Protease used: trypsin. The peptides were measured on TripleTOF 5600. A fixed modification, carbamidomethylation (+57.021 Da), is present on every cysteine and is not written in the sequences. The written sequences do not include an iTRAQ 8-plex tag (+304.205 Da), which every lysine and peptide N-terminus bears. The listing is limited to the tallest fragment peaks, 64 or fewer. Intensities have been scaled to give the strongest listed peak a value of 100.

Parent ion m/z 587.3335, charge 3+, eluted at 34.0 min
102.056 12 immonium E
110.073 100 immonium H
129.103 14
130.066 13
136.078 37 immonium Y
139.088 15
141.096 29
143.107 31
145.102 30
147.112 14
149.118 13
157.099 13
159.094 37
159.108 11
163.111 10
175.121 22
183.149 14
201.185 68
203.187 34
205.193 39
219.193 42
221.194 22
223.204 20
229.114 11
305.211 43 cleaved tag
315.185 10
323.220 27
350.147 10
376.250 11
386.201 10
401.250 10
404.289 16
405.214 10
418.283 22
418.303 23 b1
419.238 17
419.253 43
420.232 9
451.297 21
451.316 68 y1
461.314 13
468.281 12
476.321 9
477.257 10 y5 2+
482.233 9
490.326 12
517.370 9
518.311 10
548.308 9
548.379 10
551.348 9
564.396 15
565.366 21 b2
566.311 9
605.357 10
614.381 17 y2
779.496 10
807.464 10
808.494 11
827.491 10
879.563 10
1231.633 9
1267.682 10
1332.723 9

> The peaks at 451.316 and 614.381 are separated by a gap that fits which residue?
gap=163.065; residue=tyrosine (Y); residue mass=163.063

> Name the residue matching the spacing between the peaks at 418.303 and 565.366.
The gap is 147.063, which matches phenylalanine (F), residue mass 147.068.

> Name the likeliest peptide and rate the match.
1) LFLEAMHYK	probable